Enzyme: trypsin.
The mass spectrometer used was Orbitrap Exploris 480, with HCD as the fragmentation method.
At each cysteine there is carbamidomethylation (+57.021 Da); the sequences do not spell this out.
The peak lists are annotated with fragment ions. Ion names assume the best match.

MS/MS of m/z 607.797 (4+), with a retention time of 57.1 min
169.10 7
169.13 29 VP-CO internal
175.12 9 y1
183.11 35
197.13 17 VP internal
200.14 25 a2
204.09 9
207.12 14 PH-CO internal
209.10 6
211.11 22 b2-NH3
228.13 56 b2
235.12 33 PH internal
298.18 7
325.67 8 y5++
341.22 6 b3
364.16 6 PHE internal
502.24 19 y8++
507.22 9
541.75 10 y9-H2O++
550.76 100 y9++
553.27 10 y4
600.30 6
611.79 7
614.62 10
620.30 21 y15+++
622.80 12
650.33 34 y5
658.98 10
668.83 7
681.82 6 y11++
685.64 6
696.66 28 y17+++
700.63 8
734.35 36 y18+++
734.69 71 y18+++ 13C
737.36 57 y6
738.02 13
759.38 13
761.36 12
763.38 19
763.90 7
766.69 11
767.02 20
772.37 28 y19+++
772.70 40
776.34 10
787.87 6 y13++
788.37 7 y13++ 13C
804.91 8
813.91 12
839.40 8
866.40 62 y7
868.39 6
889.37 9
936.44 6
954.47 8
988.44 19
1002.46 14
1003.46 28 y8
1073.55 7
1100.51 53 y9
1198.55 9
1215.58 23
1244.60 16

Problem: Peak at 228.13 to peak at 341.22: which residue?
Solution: The two peaks differ by 113.09; this matches leucine or isoleucine (L/I), residue mass 113.08.

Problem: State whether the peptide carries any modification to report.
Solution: Nope.

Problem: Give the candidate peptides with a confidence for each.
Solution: LNLNDQRPDYVPHESPSQYR
ID confidence: 99%